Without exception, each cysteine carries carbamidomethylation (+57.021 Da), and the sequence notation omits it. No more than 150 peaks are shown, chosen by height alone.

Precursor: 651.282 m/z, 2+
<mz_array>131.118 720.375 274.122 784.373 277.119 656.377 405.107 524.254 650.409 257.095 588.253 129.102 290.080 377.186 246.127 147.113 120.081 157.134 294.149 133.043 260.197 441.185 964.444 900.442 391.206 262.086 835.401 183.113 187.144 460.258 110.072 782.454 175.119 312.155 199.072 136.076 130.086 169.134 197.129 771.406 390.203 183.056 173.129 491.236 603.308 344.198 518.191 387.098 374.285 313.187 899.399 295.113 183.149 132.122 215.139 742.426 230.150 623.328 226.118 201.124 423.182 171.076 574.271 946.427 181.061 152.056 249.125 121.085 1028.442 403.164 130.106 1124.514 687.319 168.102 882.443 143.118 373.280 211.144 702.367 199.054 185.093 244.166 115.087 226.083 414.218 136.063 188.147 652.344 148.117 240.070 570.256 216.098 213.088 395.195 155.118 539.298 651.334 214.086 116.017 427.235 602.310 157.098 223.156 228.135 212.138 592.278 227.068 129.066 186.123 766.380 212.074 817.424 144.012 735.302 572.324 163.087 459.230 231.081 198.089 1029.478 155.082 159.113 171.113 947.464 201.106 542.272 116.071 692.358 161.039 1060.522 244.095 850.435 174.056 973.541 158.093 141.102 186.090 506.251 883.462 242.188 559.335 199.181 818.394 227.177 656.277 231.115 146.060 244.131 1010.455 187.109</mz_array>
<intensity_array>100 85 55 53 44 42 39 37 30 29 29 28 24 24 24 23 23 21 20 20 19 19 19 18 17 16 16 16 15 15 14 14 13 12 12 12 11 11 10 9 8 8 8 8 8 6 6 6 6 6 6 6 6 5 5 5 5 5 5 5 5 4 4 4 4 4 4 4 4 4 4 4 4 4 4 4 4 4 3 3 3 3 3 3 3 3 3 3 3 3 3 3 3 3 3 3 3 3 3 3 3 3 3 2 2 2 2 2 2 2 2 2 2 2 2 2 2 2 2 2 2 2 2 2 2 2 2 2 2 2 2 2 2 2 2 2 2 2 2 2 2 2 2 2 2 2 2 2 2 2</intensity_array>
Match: LCEDPVFM[Oxidation]M[Oxidation]K, probability 99%
Modified residues: oxidation on M8 and oxidation on M9; Calculated monoisotopic mass: 1300.5502 Da; Matched intensity: 46%; Residues whose order the peaks leave open: L1-C2
Assigned peaks:
y1: 147.113
y2: 294.149
y3: 441.185
y4: 588.253
y5: 687.319
y6: 784.373
y7: 899.399
y8: 1028.442
b2: 274.122
b3: 403.164
b4: 518.191
y1-H2O: 129.102
y1-NH3: 130.086
y2-CH4SO: 230.150
y2-NH3: 277.119
y3-CH4SO: 377.186
y4-CH4SO: 524.254
y6-CH4SO: 720.375
y7-CH4SO: 835.401
y8-CH4SO: 964.444
a2: 246.127
int DPV: 312.155
int PVF: 344.198
int CED-H2O: 387.098
int CED: 405.107
int PVFM[Oxidation]: 491.236
immonium F: 120.081
immonium C(cam): 133.043
immonium F isotope: 121.085
y1-H2O isotope: 130.106
y1 isotope: 148.117

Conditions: The study's record names Spodoptera frugiperda and Trichoplusia ni. The sample: strain: Sf21; material: cells; extract: tryptic peptides, high pH reversed-phase prefractionated; method: MaxQuant Andromeda peak list, HCD FTMS. The proteins were cleaved with trypsin. Multiply charged fragments may be listed at their singly charged m/z, since the data were charge-deconvoluted.